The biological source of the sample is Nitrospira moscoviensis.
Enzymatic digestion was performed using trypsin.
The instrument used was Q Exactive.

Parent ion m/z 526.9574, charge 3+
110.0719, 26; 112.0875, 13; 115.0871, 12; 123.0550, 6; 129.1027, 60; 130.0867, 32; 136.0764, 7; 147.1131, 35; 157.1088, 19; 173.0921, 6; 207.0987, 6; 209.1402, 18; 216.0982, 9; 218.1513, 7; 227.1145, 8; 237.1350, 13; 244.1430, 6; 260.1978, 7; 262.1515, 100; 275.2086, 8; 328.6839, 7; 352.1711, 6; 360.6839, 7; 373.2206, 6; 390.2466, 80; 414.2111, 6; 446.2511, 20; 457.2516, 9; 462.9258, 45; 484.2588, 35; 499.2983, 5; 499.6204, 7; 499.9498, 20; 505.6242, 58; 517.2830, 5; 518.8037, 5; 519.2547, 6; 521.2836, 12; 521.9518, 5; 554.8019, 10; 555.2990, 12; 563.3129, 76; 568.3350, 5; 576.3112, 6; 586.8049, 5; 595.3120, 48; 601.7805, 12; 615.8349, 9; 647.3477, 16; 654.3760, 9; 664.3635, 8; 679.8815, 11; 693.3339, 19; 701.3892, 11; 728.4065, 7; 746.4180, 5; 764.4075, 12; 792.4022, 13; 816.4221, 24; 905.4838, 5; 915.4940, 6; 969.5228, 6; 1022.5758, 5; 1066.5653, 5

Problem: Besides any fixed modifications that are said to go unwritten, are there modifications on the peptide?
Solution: Yes (oxidation on M3).

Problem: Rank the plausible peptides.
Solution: RPM[Oxidation]YRLVAADSRK (confidence 99%)

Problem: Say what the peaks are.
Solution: 390.25 = y3, 129.10 = y1-H2O, 505.62 = precursor-CH4SO+++, 595.31 = b10++, 147.11 = y1, 130.09 = y1-NH3, 816.42 = b6-NH3, 647.35 = y6, 237.14 = b2-NH3, 112.09 = immonium R-NH3, 521.28 = precursor-NH3+++, 728.41 = y7-H2O, 136.08 = immonium Y, 360.68 = b5++, 915.49 = b7-NH3, 576.31 = y5, 373.22 = y3-NH3, 352.17 = b5-NH3++, 746.42 = y7, 499.30 = y9-H2O++

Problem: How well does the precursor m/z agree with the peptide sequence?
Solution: The calculated m/z is 526.9560, so the error is +2.7 ppm.